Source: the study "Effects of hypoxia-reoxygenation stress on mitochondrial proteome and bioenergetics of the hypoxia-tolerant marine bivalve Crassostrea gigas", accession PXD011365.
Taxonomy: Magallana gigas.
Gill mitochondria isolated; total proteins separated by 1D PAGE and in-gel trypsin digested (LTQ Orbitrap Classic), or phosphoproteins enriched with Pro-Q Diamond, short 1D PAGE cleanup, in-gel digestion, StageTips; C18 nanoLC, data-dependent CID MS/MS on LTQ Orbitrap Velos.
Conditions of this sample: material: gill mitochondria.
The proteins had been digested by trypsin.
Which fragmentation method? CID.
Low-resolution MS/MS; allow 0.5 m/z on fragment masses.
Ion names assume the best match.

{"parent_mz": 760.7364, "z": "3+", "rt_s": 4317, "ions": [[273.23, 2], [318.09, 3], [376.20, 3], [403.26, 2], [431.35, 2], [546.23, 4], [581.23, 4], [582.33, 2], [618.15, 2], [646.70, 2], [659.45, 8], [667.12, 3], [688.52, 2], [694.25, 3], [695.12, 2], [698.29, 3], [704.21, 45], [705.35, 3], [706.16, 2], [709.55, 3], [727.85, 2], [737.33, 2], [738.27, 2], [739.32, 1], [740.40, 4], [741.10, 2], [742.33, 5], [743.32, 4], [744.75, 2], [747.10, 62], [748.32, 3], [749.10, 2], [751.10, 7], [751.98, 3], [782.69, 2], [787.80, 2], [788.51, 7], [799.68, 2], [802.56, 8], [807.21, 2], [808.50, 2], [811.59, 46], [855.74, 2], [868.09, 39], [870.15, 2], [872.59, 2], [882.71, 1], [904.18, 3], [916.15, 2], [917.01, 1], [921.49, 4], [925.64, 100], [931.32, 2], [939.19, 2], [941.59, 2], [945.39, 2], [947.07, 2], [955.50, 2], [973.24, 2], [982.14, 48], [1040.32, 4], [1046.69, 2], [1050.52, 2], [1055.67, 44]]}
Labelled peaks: {"y13(2+)": 747.10, "y14(2+) +E": 811.59, "y15(2+) +L": 868.09, "y16(2+) +D": 925.64, "y17(2+) +I": 982.14, "y18(2+) +F": 1055.67, "y18(3+)": 704.21, "b3 +AVF": 318.09, "b4 +I": 431.35, "b5 +D": 546.23, "b6 +L": 659.45, "b7 +E": 788.51, "b17(2+)": 921.49, "y14-H2O(2+)": 802.56}
Ranking:
* AVFIDLEPTVVDEVRTGTYR (0.90)
Modifications: none
Elemental formula: C102H162N26O33
Theoretical neutral mass: 2279.1798 Da
Mass error: +3.3 ppm
Bonds covered: 7 of 19
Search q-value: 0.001
Residues whose order the peaks leave open: A1-V2, P8-G17, T18-R20